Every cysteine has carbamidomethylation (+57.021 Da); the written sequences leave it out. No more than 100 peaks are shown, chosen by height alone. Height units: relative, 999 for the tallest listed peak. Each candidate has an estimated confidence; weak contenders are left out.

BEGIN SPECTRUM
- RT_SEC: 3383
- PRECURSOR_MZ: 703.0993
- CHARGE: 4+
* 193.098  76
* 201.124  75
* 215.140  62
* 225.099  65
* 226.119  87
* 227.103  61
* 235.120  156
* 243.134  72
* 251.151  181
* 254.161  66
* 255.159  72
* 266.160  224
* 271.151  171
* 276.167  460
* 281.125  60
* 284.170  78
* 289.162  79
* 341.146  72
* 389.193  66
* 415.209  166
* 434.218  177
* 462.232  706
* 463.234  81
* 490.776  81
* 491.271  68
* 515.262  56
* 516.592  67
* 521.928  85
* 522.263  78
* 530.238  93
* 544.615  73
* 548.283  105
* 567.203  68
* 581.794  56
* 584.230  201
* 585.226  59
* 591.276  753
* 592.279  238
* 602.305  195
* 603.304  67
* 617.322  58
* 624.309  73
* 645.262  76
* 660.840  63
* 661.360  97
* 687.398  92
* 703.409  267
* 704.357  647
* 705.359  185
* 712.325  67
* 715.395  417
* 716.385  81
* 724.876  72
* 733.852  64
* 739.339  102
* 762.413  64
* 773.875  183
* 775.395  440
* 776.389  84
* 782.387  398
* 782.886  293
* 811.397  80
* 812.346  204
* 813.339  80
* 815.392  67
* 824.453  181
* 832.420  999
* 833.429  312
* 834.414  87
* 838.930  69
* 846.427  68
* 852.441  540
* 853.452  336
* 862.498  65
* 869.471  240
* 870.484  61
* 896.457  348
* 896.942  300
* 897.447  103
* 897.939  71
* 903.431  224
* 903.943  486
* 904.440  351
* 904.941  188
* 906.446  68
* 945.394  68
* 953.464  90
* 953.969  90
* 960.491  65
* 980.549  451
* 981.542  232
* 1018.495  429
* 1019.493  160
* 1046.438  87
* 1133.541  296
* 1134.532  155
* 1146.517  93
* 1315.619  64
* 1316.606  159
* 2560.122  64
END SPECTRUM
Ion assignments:
- y2, 276.167
- y4, 462.232
- y5, 591.276
- y7, 775.395
- y8, 832.420
- y9, 1018.495
- b2, 271.151
- b3, 434.218
- b5, 602.305
- b6, 715.395
- b7, 852.441
- b8, 980.549
- b8++, 490.776
- b11++, 660.840
- b12++, 724.876
- b13++, 782.387
- b13+++, 521.928
- b14++, 838.930
- b15++, 896.457
- y8-NH3, 815.392
- b13-NH3++, 773.875
- a6, 687.398
- a7, 824.453
- internal LE-CO, 215.140
- internal PE, 227.103
- internal LE, 243.134
- internal LH, 251.151
- internal HK, 266.160
- internal PEN, 341.146
- internal PENQD, 584.230
- y4 isotope, 463.234
- b13+++ isotope, 522.263
- y5 isotope, 592.279
- b5 isotope, 603.304
- b13++ isotope, 782.886
- y8 isotope, 833.429
- y9 isotope, 1019.493
Possible identities:
1) NRYPALHKPENQDIDWGALEGETR (confident)
Mods: none | Formula: C122H185N37O40 | Precursor mass error: +3.6 ppm | Share of listed intensity explained: 54% | Protein match: Plastin-2 (LCP1, P13796) | Residues: 372-395 | Species: Homo sapiens | Measured neutral mass: 2808.368 Da

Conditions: The sample is from Homo sapiens. Sample details: material: cultured colon cancer cells; method: Q Exactive LC-MS/MS. Spectra were acquired by HCD fragmentation.